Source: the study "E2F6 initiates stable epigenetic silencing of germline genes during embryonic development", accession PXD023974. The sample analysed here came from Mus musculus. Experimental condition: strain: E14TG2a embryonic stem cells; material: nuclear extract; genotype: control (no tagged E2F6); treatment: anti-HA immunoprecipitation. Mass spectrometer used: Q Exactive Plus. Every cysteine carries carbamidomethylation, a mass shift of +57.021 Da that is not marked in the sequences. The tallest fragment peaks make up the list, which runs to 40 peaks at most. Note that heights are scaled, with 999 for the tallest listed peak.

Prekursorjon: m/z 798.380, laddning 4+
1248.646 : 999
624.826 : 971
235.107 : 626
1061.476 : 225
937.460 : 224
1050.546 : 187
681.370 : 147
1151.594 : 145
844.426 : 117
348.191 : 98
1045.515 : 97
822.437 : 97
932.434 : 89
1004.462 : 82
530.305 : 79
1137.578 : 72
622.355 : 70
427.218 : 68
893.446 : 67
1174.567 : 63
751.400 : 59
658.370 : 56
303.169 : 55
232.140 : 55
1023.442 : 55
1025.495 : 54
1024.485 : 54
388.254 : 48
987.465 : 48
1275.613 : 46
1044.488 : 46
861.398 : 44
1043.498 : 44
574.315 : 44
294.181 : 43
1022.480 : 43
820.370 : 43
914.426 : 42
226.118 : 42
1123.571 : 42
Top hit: none found
Neutral mass: 3189.491 Da